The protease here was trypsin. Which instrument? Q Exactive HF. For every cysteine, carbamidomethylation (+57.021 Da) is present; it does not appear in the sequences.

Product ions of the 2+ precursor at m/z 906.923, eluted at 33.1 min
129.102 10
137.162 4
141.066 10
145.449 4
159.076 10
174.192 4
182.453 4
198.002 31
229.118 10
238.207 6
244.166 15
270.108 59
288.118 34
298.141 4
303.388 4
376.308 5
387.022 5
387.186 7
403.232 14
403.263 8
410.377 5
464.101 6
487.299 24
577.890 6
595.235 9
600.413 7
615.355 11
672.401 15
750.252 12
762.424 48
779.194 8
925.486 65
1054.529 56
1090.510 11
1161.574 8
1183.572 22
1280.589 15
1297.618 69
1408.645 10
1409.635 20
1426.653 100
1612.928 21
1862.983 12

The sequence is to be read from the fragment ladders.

For precursor m/z 906.923 and charge 2+: neutral mass 1811.831 Da.

Take water plus a proton (19.018) as the start and read the y series from the C-terminus:
y2 244.166: +225.148 = a gap that could be K + P
y4 487.299: +243.133 = a gap that could be D + K, or R + S
y5 615.355: +128.056 = Q
y6 762.424: +147.069 = F
y7 925.486: +163.062 = Y
y8 1054.529: +129.043 = E
y9 1183.572: +129.043 = E
y10 1297.618: +114.046 = N
y11 1426.653: +129.035 = E
Gap between the last y ion and the whole peptide (MH+): 386.19 = a stretch of undetermined residues

b series, read from the N-terminus, starting from a proton (1.007):
b2 159.076: +158.069 = a gap that could be A + S, or G + T
b3 288.118: +129.042 = E
b4 387.186: +99.068 = V

These singly charged ions give only part of the sequence: [158.069 Da]EVENEEYFQ[243.133 Da][225.148 Da].

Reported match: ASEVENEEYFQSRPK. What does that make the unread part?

AS weighs 158.069, for the gap of 158.069.
SR weighs 243.133, for the gap of 243.133.
PK weighs 225.148, for the gap of 225.148.
Total: 1811.833 Da calculated, 1811.831 Da from the precursor.

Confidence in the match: firm, 99%
Annotation: {"y1-H2O": 129.102, "b2-H2O": 141.066, "b2": 159.076, "int(EV)": 229.118, "y2": 244.166, "b3-H2O": 270.108, "b3": 288.118, "b4": 387.186, "y4": 487.299, "y5": 615.355, "y6": 762.424, "y7": 925.486, "y8": 1054.529, "y9": 1183.572, "y10-NH3": 1280.589, "y10": 1297.618, "y11-H2O": 1408.645, "y11-NH3": 1409.635, "y11": 1426.653}